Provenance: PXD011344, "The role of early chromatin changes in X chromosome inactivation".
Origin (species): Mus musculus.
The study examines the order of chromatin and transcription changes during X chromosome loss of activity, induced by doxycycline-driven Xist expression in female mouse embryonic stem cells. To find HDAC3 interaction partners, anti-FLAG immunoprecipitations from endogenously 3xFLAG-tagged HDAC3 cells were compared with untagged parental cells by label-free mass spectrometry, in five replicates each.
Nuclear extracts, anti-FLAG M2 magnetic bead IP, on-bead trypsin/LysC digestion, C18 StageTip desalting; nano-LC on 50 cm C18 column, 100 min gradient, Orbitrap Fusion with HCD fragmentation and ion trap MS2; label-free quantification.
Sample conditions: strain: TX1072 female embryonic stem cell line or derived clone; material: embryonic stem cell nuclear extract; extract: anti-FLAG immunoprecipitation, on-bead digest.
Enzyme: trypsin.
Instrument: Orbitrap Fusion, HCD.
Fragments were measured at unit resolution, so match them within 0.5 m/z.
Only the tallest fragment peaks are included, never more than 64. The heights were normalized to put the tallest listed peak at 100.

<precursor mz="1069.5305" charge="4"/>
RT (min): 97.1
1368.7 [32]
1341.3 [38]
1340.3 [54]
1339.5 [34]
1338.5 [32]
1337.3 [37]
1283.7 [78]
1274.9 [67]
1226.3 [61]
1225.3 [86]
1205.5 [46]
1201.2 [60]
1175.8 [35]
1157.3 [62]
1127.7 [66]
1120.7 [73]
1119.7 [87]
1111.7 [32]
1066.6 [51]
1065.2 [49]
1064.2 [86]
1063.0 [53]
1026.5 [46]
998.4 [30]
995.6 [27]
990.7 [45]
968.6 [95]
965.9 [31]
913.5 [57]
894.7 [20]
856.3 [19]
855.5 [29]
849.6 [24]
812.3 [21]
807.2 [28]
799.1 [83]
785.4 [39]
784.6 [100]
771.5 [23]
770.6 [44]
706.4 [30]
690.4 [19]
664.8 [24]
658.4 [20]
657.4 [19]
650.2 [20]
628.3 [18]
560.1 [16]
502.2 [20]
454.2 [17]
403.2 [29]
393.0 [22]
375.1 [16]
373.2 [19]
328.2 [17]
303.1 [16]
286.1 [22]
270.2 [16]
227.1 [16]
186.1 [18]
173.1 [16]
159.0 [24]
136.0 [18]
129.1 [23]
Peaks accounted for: nothing assigned
Assignment: unidentified